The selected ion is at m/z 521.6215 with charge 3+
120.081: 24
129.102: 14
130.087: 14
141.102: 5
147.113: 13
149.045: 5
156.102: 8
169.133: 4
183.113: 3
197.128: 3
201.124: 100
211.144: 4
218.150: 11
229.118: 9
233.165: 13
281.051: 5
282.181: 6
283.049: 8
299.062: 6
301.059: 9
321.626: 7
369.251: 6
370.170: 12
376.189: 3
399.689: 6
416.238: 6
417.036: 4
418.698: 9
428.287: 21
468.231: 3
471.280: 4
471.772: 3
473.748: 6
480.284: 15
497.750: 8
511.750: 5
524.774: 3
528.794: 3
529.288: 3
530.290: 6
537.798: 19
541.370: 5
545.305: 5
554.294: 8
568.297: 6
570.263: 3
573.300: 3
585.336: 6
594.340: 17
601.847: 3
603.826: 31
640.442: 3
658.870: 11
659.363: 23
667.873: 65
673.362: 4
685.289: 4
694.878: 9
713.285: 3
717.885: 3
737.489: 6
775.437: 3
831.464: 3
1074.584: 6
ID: DIFIDALPVIPLAK with a calcium ion in place of two protons (+37.947 Da); the site is not settled (0.90)
Protein match: Amidase enhancer (lytB, Q02113); Protein positions: 94-107; Species: Bacillus subtilis; Observed mass: 1561.843 Da
What each peak is:
| m/z | ion |
|---|---|
| 147.113 | y1 |
| 218.150 | y2 |
| 428.287 | y4 |
| 541.370 | y5 |
| 640.442 | y6 |
| 737.489 | y7 |
| 369.251 | y7 2+ |
| 1074.584 | y10 |
| 537.798 | y10 2+ |
| 594.340 | y11 2+ |
| 667.873 | y12 2+ |
| 229.118 | b2 |
| 376.189 | b3 |
| 713.285 | b6 |
| 129.102 | y1-H2O |
| 130.087 | y1-NH3 |
| 528.794 | y10-H2O 2+ |
| 529.288 | y10-NH3 2+ |
| 585.336 | y11-H2O 2+ |
| 658.870 | y12-H2O 2+ |
| 659.363 | y12-NH3 2+ |
| 201.124 | a2 |
| 685.289 | a6 |
| 169.133 | internal-PV-CO |
| 197.128 | internal-PV |
| 211.144 | internal-LP |
| 282.181 | internal-ALP |
| 120.081 | imm F |

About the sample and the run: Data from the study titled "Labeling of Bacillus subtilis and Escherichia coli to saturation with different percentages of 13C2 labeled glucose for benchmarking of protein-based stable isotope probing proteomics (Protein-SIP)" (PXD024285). The study covers Escherichia coli and Bacillus subtilis subsp. subtilis 6051-HGW. Sample conditions: strain: ATCC 6051; material: cells; medium: Bacillus minimal medium with glucose; treatment: glucose-2-13C labeling; dose: 0% 13C2 glucose (natural abundance). Proteolytic enzyme: trypsin. Setup: Q Exactive Plus, HCD.